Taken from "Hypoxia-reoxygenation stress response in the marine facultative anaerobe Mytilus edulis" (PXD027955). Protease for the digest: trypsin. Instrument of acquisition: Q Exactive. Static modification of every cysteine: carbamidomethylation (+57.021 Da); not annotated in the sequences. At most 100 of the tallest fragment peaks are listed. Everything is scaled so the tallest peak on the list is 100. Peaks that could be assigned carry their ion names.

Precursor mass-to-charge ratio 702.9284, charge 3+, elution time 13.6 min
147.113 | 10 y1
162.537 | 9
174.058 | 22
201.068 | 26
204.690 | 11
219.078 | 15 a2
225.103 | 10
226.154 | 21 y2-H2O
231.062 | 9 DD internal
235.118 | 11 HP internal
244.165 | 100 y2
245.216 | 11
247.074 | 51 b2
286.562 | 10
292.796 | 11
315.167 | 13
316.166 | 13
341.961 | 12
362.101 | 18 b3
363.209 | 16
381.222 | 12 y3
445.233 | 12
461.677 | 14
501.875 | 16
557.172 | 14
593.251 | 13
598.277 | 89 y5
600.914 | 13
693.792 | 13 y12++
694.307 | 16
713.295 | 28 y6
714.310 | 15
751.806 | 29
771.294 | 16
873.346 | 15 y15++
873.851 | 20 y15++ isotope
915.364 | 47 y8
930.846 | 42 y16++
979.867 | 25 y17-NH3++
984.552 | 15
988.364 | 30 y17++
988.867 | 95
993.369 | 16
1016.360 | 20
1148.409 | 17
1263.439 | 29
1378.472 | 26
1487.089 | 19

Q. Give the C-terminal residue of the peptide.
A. Residue: lysine (K).

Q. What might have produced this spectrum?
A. MDDEDDRNNSSDDGCHPK [99%]

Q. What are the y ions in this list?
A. y1, y2, y3, y5, y6, y8, y12, y15, y16 and y17.